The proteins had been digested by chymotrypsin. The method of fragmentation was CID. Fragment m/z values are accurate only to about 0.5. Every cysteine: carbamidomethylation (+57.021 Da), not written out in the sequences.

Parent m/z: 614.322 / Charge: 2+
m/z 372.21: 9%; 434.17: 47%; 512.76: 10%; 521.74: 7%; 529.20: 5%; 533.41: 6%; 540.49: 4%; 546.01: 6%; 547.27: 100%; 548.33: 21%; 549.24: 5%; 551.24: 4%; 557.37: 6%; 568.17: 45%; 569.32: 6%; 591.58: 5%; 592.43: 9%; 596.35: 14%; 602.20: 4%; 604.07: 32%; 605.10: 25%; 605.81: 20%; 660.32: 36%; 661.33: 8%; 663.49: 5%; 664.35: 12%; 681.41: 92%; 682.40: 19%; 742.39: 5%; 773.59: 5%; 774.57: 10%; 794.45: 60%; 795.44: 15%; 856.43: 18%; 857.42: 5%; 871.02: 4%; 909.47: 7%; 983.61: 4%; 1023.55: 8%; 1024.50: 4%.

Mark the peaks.
y4+ 434.17
y5+ +I 547.27
y6+ +I 660.32
y8+ +PV 856.43
b4+ 372.21
b6+ +PV 568.17
b7+ +I 681.41
b8+ +I 794.45
b9+ +D 909.47
b11+ +GG 1023.55
y5-H2O+ 529.20
b6-NH3+ 551.24
b7-H2O+ 663.49
b7-NH3+ 664.35
y5+ isotope 548.33
b6+ isotope 569.32
y6+ isotope 661.33
b7+ isotope 682.40
b8+ isotope 795.44
y8+ isotope 857.42
b11+ isotope 1024.50

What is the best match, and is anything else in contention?
VTGNPVIIDGGW [very strong, 99%]

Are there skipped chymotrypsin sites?
The peptide contains none.

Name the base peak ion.
Peak at m/z 547.27, assigned y5+: the last 5 residues (IDGGW), charge 1+.

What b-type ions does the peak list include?
b4, b6, b7, b8, b9 and b11.

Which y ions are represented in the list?
y4, y5, y6 and y8.